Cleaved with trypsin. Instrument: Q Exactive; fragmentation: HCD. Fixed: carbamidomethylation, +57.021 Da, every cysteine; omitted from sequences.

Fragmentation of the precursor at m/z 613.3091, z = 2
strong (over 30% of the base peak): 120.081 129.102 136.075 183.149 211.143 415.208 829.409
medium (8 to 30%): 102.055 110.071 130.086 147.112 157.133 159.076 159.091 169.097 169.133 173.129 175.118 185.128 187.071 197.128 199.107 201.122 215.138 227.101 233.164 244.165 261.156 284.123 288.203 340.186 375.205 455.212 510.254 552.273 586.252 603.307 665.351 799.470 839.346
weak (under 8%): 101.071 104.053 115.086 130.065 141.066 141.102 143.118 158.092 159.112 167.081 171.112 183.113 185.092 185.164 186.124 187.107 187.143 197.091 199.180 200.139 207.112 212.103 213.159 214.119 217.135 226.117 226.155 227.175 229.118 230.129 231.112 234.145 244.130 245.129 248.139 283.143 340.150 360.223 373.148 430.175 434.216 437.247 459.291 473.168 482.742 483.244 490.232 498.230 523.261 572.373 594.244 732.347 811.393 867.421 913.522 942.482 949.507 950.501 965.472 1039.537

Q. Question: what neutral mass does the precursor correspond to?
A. 1224.604 Da. Working: subtract the proton mass 1.00728 from the m/z, then multiply by 2.

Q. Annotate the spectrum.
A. 147.112: y1, 244.165: y2, 375.205: y3, 490.232: y4, 829.409: y7, 415.208: y7^2, 1039.537: y9, 187.071: b2, 284.123: b3, 129.102: y1-H2O, 130.086: y1-NH3, 226.155: y2-H2O, 811.393: y7-H2O, 159.076: a2, 340.186: LPE internal, 455.212: PELD internal, 586.252: PELDM internal, 665.351: PLPELD internal, 102.055: immonium E, 104.053: immonium M

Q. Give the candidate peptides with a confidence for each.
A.
* DAPLPELDMPK, very strong